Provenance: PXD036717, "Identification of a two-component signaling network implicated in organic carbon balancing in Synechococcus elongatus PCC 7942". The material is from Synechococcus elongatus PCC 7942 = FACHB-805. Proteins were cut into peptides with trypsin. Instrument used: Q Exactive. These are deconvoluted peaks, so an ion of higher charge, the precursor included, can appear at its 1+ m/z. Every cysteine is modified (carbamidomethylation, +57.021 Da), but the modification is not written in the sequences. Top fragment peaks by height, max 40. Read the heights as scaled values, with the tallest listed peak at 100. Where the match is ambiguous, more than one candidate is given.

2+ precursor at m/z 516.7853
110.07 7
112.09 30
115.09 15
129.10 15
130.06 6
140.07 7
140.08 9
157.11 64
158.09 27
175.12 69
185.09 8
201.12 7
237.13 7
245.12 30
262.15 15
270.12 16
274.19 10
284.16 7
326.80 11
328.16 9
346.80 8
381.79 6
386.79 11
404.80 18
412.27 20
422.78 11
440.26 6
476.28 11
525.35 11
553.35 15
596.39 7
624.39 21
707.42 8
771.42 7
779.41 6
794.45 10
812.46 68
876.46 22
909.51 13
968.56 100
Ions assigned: y1 +R 175.12, y2 +S 262.15, y7 779.41, y8 +P 876.46, b4 440.26, b5 +L 553.35, b6 +A 624.39, b7 +M(+15.99) 771.42, y1-H2O 157.11, y1-NH3 158.09, y2-NH3 245.12, y8-CH4SO 812.46, b2-NH3 237.13, b7-CH4SO 707.42, b8-CH4SO 794.45, a4 412.27, a5 525.35, a6 596.39, PSV internal 284.16, imm(R-NH3) 112.09
Ranking:
#1 RPSVLAM(+15.99)SR, 0.99
Molecular formula: C42H77N15O13S
Monoisotopic mass: 1031.5546 Da
Precursor mass error: +1.4 ppm
Intensity explained: 60%
Bond coverage: 7 of 8
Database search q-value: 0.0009
Protein's organism: Synechococcus elongatus
Observed mass: 1031.556 Da